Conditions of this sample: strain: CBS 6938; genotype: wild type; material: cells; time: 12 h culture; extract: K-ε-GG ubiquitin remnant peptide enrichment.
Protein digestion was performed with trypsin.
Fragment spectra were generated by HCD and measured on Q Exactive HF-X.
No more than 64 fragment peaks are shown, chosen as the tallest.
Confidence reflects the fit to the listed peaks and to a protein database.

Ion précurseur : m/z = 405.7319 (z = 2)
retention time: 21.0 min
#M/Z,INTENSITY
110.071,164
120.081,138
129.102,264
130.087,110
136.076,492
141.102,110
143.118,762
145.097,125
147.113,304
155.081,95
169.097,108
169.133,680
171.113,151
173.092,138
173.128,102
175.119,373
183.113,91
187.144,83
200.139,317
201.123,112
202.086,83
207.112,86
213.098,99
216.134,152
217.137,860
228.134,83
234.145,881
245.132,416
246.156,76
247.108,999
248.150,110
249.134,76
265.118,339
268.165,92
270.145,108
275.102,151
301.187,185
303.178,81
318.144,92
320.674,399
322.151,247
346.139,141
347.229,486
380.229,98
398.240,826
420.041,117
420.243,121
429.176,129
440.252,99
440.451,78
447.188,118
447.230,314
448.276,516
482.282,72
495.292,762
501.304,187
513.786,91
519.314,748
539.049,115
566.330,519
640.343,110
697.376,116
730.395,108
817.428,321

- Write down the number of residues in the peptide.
  Residue count: 8.

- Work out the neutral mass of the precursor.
  With 1.00728 as the proton mass, (m/z − 1.00728) × 2 = 809.449 Da.

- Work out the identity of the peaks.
  y1 147.113
y3 301.187
y4 398.240
y5 495.292
y5++ 248.150
y6 566.330
y7 697.376
b2 245.132
y1-H2O 129.102
y1-NH3 130.087
y4-H2O 380.229
a2 217.137

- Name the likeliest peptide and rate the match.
  IMAPPPGK, probability 0.99

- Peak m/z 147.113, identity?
  Peak m/z 147.113 -> y1: the last residue (K), charge 1+.